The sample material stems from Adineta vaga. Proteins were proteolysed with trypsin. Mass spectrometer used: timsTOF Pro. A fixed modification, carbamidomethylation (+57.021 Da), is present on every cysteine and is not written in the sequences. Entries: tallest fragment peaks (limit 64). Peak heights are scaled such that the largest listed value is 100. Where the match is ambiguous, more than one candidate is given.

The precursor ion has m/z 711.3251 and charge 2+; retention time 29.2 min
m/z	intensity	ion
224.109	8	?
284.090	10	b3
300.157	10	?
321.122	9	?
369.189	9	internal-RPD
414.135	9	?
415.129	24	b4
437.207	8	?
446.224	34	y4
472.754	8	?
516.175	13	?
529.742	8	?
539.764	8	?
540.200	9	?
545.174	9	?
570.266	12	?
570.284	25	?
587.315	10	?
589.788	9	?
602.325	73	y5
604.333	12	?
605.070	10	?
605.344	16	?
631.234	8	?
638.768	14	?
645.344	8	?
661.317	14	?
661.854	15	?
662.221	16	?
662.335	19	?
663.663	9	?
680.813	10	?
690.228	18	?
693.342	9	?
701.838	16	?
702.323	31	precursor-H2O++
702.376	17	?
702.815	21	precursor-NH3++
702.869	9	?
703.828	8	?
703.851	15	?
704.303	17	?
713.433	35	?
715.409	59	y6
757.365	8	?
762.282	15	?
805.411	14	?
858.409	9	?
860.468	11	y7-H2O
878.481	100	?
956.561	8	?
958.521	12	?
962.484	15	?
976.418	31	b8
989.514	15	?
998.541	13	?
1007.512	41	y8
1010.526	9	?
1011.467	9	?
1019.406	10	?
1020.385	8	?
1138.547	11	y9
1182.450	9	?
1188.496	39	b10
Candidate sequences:
* N(-17.03)GEMEYLRPDSK 0.70
* another sequence or form 0.30
Neutral mass: 1420.636 Da